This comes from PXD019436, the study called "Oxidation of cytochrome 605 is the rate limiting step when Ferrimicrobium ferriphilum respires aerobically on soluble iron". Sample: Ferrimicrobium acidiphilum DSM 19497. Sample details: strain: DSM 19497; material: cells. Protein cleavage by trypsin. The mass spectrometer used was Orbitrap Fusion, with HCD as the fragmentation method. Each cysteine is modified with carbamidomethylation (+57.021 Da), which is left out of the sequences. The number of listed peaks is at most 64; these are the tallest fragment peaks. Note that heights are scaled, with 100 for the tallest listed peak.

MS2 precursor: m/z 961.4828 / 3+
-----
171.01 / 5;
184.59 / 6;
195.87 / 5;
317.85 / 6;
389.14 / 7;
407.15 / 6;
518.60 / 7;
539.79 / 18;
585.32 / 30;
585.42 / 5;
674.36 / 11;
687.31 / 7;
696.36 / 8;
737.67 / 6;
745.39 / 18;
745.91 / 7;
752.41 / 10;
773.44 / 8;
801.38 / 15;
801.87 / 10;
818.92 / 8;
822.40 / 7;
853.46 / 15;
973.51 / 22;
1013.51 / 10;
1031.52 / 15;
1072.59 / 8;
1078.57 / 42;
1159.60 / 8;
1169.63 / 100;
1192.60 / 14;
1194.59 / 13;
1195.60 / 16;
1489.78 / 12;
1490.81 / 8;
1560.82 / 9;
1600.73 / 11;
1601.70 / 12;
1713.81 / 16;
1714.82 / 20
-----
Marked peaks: 674.36 = y5, 773.44 = y6 +V, 973.51 = y8 +AE, 1072.59 = y9 +V, 1169.63 = y10 +P, 585.32 = y10^2, 1560.82 = y13 +YDI, 1031.52 = b10, 1194.59 = b11 +Y, 1600.73 = b14 +QYD, 1713.81 = b15 +I, 1013.51 = b10-18, 1195.60 = b11 iso1, 1714.82 = b15 iso1
Proposed peptides:
#1 EVAPLHDPTAYQYDIPVAEVAELWR, 90%
Formula: C133H196N32O40; Monoisotopic mass: 2881.4287 Da; Bonds covered: 9 of 24; From protein: 6-phosphogluconate dehydrogenase, NADP(+)-dependent, decarboxylating (gndA, A0A0D8FRN7); Position in protein: 223-247; Protein's organism: Ferrimicrobium acidiphilum; Cleavage: one end was not made by the enzyme